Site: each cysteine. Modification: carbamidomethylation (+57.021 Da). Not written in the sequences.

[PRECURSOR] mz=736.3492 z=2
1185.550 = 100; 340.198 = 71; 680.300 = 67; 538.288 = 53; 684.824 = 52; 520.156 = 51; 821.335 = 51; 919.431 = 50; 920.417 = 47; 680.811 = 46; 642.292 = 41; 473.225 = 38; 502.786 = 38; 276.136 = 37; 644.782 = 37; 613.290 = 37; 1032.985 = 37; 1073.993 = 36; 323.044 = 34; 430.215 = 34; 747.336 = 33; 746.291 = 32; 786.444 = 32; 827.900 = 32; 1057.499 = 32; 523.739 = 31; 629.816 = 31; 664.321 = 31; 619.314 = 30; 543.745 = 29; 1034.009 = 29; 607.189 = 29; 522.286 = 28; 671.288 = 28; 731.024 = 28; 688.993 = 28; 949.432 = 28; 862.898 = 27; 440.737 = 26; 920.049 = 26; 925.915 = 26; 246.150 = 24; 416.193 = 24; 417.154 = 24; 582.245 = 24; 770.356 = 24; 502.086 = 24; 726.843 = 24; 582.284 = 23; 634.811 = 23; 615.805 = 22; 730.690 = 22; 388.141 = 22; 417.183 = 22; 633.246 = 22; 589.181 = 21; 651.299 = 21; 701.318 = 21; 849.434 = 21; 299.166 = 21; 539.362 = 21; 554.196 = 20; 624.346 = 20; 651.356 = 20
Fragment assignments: b(5) = 416.193, b(6) = 473.225, y(4) = 538.288, b(7) = 633.246, y(12)-H2O 2+ = 642.292, y(12) 2+ = 651.299, y(13)-NH3 2+ = 671.288, b(9) = 821.335
Ranked matches:
1. IGGGMGCSTIVEKY - 65%
Measured neutral mass: 1470.684 Da

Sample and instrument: Proteins were cut into peptides with trypsin.